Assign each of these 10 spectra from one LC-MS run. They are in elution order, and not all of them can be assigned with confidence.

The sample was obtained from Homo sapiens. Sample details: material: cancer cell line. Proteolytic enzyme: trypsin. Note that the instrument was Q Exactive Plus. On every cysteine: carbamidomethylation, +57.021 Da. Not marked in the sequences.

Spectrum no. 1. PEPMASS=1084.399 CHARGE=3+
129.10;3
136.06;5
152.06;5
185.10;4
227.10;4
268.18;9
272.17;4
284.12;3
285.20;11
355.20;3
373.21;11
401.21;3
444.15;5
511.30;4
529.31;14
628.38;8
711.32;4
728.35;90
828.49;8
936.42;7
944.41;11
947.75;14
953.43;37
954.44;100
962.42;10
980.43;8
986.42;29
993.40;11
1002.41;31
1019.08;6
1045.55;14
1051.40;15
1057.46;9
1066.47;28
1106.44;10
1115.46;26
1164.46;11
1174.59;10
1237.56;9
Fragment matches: 373.21 (y3 +PEK), 529.31 (y4 +R), 628.38 (y5 +V), 828.49 (y7 +TV), 1045.55 (y9 +GC), 1174.59 (y10 +E), 285.20 (b2 +KR), 728.35 (b6), 954.44 (b8 +PE), 1237.56 (b11 +PGE), 129.10 (y1-H2O), 355.20 (y3-H2O), 511.30 (y4-H2O), 268.18 (b2-NH3), 711.32 (b6-NH3), 936.42 (b8-H2O), 227.10 (internal-PE), 284.12 (internal-EPG), 444.15 (internal-PACD)
Plausible peptides:
1. KRPACDPEPGES(ph)GS(ph)S(ph)S(ph)DEGCTVVRPEK, 85%
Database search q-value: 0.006
Protein match: E3 ubiquitin-protein ligase RNF113A (RNF113A, O15541)
Precursor neutral mass: 3250.175 Da

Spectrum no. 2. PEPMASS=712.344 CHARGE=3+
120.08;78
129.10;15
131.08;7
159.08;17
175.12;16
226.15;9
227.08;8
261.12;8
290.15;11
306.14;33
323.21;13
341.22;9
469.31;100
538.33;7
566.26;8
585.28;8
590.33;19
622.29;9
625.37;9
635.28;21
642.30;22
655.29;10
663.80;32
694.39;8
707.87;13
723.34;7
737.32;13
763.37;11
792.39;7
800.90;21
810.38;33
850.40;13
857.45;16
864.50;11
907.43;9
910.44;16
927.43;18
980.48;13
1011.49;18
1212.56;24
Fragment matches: 469.31 (y4), 723.34 (y6 +SS(ph)), 810.38 (y7 +S), 980.48 (y9 +GL), 159.08 (b2 +TG), 306.14 (b3 +F), 927.43 (b9), 1212.56 (b12 +LDG), 129.10 (y1-H2O), 538.33 (y5-H3PO4), 625.37 (y6-H3PO4), 131.08 (a2), 226.15 (internal-PK), 323.21 (internal-PPK), 120.08 (Imm-F)
Plausible peptides:
1. TGFLGEHGQLDGLSSS(ph)PPKK, 90%
Protein match: UBX domain-containing protein 7 (UBXN7, O94888)
Precursor neutral mass: 2134.010 Da

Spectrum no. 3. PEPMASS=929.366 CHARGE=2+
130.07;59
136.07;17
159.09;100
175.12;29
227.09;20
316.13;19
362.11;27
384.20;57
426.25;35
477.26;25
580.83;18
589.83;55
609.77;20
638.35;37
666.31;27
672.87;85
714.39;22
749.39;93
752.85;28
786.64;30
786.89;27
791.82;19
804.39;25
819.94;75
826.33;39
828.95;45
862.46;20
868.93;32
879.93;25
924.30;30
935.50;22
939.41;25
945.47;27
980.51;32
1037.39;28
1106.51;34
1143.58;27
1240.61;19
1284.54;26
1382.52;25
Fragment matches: 924.30 (b8), 1037.39 (b9 +L), 1382.52 (b13), 384.20 (b4-H3PO4), 826.33 (b8-H3PO4), 939.41 (b9-H3PO4), 1284.54 (b13-H3PO4), 159.09 (Imm-W)
Plausible peptides:
1. RSAS(ph)PDDDLGSSNWEAA, 80%
2. RS(ph)ASPDDDLGSSNWEAA, 10%
Protein match: Small acidic protein (SMAP, O00193)
Precursor neutral mass: 1856.717 Da

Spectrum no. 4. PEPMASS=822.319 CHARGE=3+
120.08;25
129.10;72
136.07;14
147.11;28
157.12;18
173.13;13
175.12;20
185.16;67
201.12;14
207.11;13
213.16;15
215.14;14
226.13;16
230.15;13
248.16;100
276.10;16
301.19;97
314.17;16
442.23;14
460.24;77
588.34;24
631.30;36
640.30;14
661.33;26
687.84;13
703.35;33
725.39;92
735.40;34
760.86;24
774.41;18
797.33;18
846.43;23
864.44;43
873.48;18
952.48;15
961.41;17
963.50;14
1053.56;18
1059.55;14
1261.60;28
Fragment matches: 147.11 (y1 +K), 248.16 (y2 +T), 460.24 (y4 +PD), 588.34 (y5 +K), 735.40 (y6 +F), 864.44 (y7 +E), 213.16 (b2 +VI), 129.10 (y1-H2O), 230.15 (y2-H2O), 442.23 (y4-H2O), 846.43 (y7-H2O), 1261.60 (y12-H3PO4), 631.30 (y12-H3PO4(2+)), 687.84 (y13-H3PO4(2+)), 185.16 (a2), 120.08 (Imm-F)
Plausible peptides:
1. VIS(ph)DS(ph)ESDIGGS(ph)DVEFKPDTK, 40%
2. VIS(ph)DSES(ph)DIGGS(ph)DVEFKPDTK, 30%
3. VISDS(ph)ES(ph)DIGGS(ph)DVEFKPDTK, 25%
Protein match: DNA mismatch repair protein Msh6 (MSH6, P52701)
Precursor neutral mass: 2463.935 Da

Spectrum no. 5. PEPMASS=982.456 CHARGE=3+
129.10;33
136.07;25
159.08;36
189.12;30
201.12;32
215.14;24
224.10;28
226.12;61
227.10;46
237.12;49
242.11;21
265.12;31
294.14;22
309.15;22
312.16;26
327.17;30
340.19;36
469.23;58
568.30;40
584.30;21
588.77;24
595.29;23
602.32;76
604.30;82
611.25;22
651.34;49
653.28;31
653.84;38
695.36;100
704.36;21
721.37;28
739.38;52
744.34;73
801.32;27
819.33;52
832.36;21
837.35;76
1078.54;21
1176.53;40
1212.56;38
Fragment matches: 189.12 (y2 +AV), 602.32 (y6), 1212.56 (y12), 242.11 (b3 +SPG), 837.35 (b8), 1176.53 (b11 +PEI), 588.77 (b11(2+)), 653.28 (b12(2+) +E), 584.30 (y6-H2O), 224.10 (b3-H2O), 739.38 (b8-H3PO4), 819.33 (b8-H2O), 1078.54 (b11-H3PO4), 604.30 (b12-H3PO4(2+)), 653.84 (b13-H3PO4(2+)), 704.36 (b14-H3PO4(2+)), 744.34 (b14-H2O(2+)), 159.08 (internal-SA), 201.12 (internal-VT), 226.12 (internal-PQ), 227.10 (internal-PE), 327.17 (internal-PQT), 340.19 (internal-PEI), 469.23 (internal-PEIE), 568.30 (internal-PEIEV)
Plausible peptides:
1. SPGSNS(ph)KVPEIEVTVEGPNNNNPQTSAV, 35%
2. SPGS(ph)NSKVPEIEVTVEGPNNNNPQTSAV, 35%
3. S(ph)PGSNSKVPEIEVTVEGPNNNNPQTSAV, 20%
Protein match: General transcription factor II-I (GTF2I, P78347)
Precursor neutral mass: 2944.346 Da

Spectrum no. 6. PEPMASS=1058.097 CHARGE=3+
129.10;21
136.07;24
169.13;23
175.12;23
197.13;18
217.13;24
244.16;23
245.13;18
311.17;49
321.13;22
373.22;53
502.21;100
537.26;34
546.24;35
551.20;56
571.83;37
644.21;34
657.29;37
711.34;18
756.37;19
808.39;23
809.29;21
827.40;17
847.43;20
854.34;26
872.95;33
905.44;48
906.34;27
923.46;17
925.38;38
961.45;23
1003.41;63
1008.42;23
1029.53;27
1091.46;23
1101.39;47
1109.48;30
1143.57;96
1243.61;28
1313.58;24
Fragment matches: 175.12 (y1 +R), 373.22 (y3 +PT), 1101.39 (y9), 551.20 (y9(2+)), 644.21 (b6), 854.34 (b8 +PL), 925.38 (b9 +A), 1003.41 (y9-H3PO4), 502.21 (y9-H3PO4(2+)), 1313.58 (y12-H3PO4), 657.29 (y12-H3PO4(2+)), 321.13 (b4-H3PO4), 546.24 (b6-H3PO4), 756.37 (b8-H3PO4), 827.40 (b9-H3PO4), 1008.42 (b10-H2O), 1109.48 (b11-H3PO4), 169.13 (internal-PV-CO), 197.13 (internal-PV), 311.17 (internal-PVN)
Plausible peptides:
1. HGGS(ph)PQPLATT(ph)PLSQEPVNPPS(ph)EAS(ph)PTR, 45%
2. HGGS(ph)PQPLATTPLS(ph)QEPVNPPS(ph)EAS(ph)PTR, 30%
3. HGGS(ph)PQPLAT(ph)TPLSQEPVNPPS(ph)EAS(ph)PTR, 10%
Protein match: Serine/arginine repetitive matrix protein 2 (SRRM2, Q9UQ35)
Precursor neutral mass: 3171.269 Da

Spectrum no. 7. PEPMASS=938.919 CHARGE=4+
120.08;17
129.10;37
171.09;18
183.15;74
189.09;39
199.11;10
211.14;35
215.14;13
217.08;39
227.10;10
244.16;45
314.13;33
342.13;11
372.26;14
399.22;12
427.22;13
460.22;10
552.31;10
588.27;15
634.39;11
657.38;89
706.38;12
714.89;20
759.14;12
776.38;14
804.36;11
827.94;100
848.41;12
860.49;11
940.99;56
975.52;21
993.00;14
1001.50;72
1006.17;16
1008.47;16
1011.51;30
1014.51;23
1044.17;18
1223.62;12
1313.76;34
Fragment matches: 244.16 (y2 +PK), 372.26 (y3 +K), 860.49 (y8), 975.52 (y9 +D), 552.31 (y10(2+) +K), 1313.76 (y12 +PI), 657.38 (y12(2+)), 714.89 (y13(2+) +D), 827.94 (y15(2+) +PE), 940.99 (y17(2+) +PE), 217.08 (b2 +SE), 314.13 (b3 +P), 427.22 (b4 +L), 129.10 (y1-H2O), 706.38 (y13-NH3(2+)), 189.09 (a2), 399.22 (a4), 183.15 (internal-PL-CO), 199.11 (internal-PT), 211.14 (internal-PL), 227.10 (internal-EP), 342.13 (internal-PED), 460.22 (internal-PTFN), 588.27 (internal-PTFNQ), 120.08 (Imm-F)
Plausible peptides:
1. SEPLPTFNQFS(ph)PIS(ph)S(ph)PEPEDPIKDNGFGIKPK, 45%
2. SEPLPT(ph)FNQFS(ph)PISS(ph)PEPEDPIKDNGFGIKPK, 35%
3. SEPLPT(ph)FNQFS(ph)PIS(ph)SPEPEDPIKDNGFGIKPK, 5%
Protein match: Zinc finger protein 592 (ZNF592, Q92610)
Precursor neutral mass: 3751.647 Da

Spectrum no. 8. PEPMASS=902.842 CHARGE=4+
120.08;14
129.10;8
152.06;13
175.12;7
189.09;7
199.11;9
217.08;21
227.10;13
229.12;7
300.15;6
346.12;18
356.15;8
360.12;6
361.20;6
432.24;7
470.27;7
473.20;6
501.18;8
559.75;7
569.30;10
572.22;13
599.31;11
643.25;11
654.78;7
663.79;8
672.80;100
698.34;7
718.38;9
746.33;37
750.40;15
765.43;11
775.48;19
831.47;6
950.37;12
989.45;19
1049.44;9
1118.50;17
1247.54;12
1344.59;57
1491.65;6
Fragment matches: 175.12 (y1 +R), 361.20 (y2 +W), 432.24 (y3 +A), 569.30 (y4 +H), 698.34 (y5 +E), 989.45 (y8 +SGF), 1118.50 (y9 +E), 559.75 (y9(2+)), 1247.54 (y10 +E), 1344.59 (y11 +P), 672.80 (y11(2+)), 1491.65 (y12 +F), 746.33 (y12(2+)), 470.27 (b5), 599.31 (b6 +E), 663.79 (y11-H2O(2+)), 189.09 (internal-ES-CO), 199.11 (internal-PE-CO), 217.08 (internal-ES), 227.10 (internal-PE), 229.12 (internal-DL), 300.15 (internal-ADL), 346.12 (internal-EES), 356.15 (internal-PEE), 120.08 (Imm-F)
Plausible peptides:
1. GKGNIETS(ph)S(ph)EDEDDT(ph)ADLFPEESGFEHAWR, 35%
2. GKGNIET(ph)S(ph)S(ph)EDEDDTADLFPEESGFEHAWR, 25%
3. GKGNIET(ph)SS(ph)EDEDDT(ph)ADLFPEESGFEHAWR, 15%
4. GKGNIET(ph)S(ph)SEDEDDT(ph)ADLFPEESGFEHAWR, 15%
Protein match: ESF1 homolog (ESF1, Q9H501)
Precursor neutral mass: 3607.339 Da

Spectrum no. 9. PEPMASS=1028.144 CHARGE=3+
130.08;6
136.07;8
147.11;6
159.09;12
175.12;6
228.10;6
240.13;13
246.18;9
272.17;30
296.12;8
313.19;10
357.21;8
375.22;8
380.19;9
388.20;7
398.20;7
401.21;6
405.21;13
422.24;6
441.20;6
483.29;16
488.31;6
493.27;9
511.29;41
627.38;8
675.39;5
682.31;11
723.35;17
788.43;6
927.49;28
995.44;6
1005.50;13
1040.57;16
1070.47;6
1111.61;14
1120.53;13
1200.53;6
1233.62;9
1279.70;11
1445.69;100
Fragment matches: 175.12 (y1 +R), 272.17 (y2 +P), 401.21 (y3 +E), 627.38 (y5 +LL), 927.49 (y8 +GQD), 1040.57 (y9 +L), 1111.61 (y10 +A), 1279.70 (y12 +PA), 1120.53 (y21-NH3(2+)), 240.13 (internal-PAA), 313.19 (internal-AALG), 159.09 (Imm-W)
Plausible peptides:
1. TAGWPSEPGQGDLNPES(ph)PAALGQDLLEPR, 65%
2. TAGWPS(ph)EPGQGDLNPESPAALGQDLLEPR, 15%
3. T(ph)AGWPSEPGQGDLNPESPAALGQDLLEPR, 10%
Protein match: Ras-responsive element-binding protein 1 (RREB1, Q92766)
Precursor neutral mass: 3081.410 Da

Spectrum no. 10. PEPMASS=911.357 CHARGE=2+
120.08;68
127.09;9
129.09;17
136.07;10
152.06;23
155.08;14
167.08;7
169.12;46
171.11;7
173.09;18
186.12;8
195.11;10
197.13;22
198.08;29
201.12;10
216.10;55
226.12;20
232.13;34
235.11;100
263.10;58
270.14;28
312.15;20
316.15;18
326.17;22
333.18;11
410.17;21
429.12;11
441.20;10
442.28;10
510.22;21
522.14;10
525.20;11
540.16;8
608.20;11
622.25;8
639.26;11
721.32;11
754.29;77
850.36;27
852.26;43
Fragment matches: 232.13 (y2 +NV), 333.18 (y3 +T), 263.10 (b2 +DF), 410.17 (b3 +F), 525.20 (b4 +D), 622.25 (b5 +P), 721.32 (b6 +V), 850.36 (b7 +E), 316.15 (y3-NH3), 235.11 (a2), 312.15 (internal-DPV), 326.17 (internal-PVE), 441.20 (internal-DPVE), 120.08 (Imm-F)
Plausible peptides:
1. DFFDPVES(ph)DEDITNV, 98%
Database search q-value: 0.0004
Protein match: U3 small nucleolar ribonucleoprotein protein MPP10 (MPHOSPH10, O00566)
Precursor neutral mass: 1820.699 Da